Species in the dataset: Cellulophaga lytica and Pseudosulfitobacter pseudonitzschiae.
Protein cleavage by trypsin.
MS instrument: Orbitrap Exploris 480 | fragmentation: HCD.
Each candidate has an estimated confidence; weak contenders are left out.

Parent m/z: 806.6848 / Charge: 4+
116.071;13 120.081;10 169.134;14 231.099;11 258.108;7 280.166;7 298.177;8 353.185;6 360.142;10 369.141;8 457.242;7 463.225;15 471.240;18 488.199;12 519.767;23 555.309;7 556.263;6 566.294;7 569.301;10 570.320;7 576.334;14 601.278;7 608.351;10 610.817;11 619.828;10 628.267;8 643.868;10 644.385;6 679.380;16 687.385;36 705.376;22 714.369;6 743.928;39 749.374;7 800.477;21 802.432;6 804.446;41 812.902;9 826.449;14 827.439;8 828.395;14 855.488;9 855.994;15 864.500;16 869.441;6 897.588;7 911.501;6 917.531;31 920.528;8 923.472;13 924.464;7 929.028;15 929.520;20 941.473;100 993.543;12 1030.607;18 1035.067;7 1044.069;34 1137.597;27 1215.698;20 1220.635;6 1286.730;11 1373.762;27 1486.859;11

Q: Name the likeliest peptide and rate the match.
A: ISLHDLFDPVTEEQLLSAGQLIVESDVKK
Confidence in the match: 99%

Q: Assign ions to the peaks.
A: 576.334 y5 | 705.376 y6 | 804.446 y7 | 917.531 y8 | 1030.607 y9 | 1215.698 y11 | 608.351 y11^2+ | 1286.730 y12 | 643.868 y12^2+ | 1373.762 y13 | 687.385 y13^2+ | 1486.859 y14 | 743.928 y14^2+ | 800.477 y15^2+ | 864.500 y16^2+ | 929.028 y17^2+ | 993.543 y18^2+ | 1044.069 y19^2+ | 566.294 b5 | 679.380 b6 | 826.449 b7 | 941.473 b8 | 471.240 b8^2+ | 519.767 b9^2+ | 1137.597 b10 | 569.301 b10^2+ | 619.828 b11^2+ | 812.902 b14^2+ | 869.441 b15^2+ | 855.488 y16-18^2+ | 855.994 y16-17^2+ | 1035.067 y19-18^2+ | 923.472 b8-18 | 1220.635 b11-18 | 610.817 b11-18^2+ | 802.432 precursor-17^4+ | 231.099 internal TE | 258.108 internal EQ | 280.166 internal PVT-18 | 298.177 internal PVT | 360.142 internal TEE | 488.199 internal TEEQ | 556.263 internal PVTEE | 120.081 immonium F

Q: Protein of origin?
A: DNA-directed RNA polymerase subunit beta' (rpoC, F0RA29, Cellulophaga lytica), residues 854 to 882.